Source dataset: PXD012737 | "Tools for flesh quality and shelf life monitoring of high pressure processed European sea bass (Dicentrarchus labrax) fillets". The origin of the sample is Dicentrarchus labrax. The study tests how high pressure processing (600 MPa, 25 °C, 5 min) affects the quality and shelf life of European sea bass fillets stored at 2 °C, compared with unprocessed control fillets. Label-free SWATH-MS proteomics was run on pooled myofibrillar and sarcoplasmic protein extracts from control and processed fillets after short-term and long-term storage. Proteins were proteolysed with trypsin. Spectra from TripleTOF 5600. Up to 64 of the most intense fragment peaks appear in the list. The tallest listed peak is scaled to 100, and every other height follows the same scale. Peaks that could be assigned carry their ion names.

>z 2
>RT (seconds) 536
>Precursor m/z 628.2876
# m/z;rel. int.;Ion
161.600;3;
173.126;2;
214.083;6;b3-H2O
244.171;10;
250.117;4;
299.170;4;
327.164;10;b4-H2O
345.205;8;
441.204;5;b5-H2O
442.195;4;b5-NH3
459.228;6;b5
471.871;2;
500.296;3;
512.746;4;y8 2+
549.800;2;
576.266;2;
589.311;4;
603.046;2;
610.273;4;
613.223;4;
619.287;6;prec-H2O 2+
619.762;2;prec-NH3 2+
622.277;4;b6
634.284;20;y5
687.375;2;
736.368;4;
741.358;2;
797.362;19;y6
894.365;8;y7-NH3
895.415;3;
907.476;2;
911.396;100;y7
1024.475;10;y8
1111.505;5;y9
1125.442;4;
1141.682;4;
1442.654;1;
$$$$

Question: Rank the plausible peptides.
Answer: GSSINYC(pam)DTPK
Assignment confidence: near certain, 99%

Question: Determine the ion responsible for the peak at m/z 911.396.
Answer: Identity of m/z 911.396: y7 - the last 7 residues (NYCDTPK), charge 1+.

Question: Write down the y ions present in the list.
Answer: y5, y6, y7, y8 and y9.

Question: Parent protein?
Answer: Nebulin (NEB, A0A8C4F3W3), residues 330 to 340.

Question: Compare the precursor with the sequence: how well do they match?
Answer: The error is +4.5 ppm, given a calculated m/z of 628.2848.